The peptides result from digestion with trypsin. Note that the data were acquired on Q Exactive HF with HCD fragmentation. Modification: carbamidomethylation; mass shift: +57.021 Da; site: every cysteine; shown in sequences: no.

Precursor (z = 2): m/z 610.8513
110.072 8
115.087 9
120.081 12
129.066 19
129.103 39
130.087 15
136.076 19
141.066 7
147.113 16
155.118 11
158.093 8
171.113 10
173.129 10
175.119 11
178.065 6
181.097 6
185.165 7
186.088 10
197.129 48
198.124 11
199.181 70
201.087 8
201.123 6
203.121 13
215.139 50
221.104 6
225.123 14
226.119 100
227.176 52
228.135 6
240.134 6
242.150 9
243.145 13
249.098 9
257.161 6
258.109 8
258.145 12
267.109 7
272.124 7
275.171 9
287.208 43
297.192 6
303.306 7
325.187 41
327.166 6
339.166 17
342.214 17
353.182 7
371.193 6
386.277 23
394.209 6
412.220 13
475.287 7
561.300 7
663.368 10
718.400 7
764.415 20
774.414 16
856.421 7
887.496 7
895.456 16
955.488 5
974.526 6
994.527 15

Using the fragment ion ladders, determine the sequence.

Precursor m/z = 610.8513, charge = 2+, neutral mass = 1219.688 Da.

Series: y; read from: C-terminus; start: water plus a proton (19.018):
y1 147.113: +128.095 = K
y2 275.171: +128.058 = Q
y4 475.287: +200.116 = a gap consistent with L/I + S, or T + V
y6 663.368: +188.081 = a gap consistent with G + M, or S + T
y7 764.415: +101.047 = T
y8 895.456: +131.041 = M
y9 994.527: +99.071 = V
Between the last y ion and the whole peptide (MH+): 226.17 = maybe L/I + L/I

From these steps alone: [gap 226.17]VMT[gap 188.081][gap 200.116]QK.

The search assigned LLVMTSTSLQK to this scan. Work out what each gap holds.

226.17 Da is LL, whose residues add up to 226.168.
188.081 Da is ST, whose residues add up to 188.080.
200.116 Da is SL, whose residues add up to 200.116.
Its calculated mass is 1219.685 Da, and the precursor gives 1219.688.

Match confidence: very high, 99%
Fragment assignments:
  147.113 y1+
  275.171 y2+
  475.287 y4+
  663.368 y6+
  764.415 y7+
  895.456 y8+
  994.527 y9+
  227.176 b2+
  129.103 y1-H2O+
  130.087 y1-NH3+
  257.161 y2-H2O+
  258.145 y2-NH3+
  199.181 a2+